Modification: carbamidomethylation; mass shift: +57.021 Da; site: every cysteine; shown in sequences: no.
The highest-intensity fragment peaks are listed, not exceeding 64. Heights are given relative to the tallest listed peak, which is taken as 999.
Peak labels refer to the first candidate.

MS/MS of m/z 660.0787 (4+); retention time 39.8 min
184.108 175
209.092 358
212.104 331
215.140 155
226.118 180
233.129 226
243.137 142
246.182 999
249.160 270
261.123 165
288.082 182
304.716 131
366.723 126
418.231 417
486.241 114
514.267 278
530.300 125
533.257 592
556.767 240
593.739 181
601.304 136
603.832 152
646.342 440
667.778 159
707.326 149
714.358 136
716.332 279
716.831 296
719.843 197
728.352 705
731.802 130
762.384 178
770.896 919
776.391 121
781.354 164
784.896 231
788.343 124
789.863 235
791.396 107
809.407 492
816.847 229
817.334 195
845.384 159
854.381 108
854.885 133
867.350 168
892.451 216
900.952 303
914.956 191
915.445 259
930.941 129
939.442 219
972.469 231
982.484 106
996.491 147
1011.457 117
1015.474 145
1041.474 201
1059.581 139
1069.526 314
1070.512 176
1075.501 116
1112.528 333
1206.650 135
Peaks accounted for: -
ID: unassigned
Neutral mass: 2636.286 Da

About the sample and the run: The sample was taken from Homo sapiens. Conditions of this sample: material: cell lysate GST pull-down; extract: GST affinity purification, tryptic peptides. The peptides come from proteins digested with trypsin. Instrument: Q Exactive (fragmentation by HCD).